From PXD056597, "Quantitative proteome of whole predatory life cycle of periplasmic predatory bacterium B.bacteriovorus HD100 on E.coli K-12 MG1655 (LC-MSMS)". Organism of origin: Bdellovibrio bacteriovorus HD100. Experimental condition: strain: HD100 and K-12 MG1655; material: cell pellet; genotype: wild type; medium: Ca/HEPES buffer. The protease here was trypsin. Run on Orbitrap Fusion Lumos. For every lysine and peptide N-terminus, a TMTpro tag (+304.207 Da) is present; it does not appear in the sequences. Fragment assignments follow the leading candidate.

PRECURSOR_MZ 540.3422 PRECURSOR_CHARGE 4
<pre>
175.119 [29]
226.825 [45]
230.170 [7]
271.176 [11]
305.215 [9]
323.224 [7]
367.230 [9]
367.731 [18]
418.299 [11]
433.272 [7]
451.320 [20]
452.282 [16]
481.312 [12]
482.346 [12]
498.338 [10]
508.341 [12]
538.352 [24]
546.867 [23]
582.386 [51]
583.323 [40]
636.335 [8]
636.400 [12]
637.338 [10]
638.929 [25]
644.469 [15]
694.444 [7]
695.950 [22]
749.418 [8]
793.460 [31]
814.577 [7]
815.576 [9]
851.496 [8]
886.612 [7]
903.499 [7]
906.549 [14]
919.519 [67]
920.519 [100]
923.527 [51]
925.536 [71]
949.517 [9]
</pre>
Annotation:
* 451.320 = y1+ +K
* 538.352 = y2+ +S
* 482.346 = b3++ +KLI
* 546.867 = b4++ +E
* 582.386 = b5++ +A
* 638.929 = b6++ +I
* 695.950 = b7++ +N
* 305.215 = intact tag
Leading candidate: KLIEAINVMSK, probability 99%
Modified residues: only the fixed ones
Formula: C79[13C]21H175N17[15N]6O25S
Calculated mass: 2157.3377 Da
Precursor mass error: +0.9 ppm
Share of listed intensity explained: 22%
Backbone bonds with an ion: 7 of 10
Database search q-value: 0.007
Neutral mass: 2157.340 Da
Order not shown by the fragments: K1-I3, V8-M9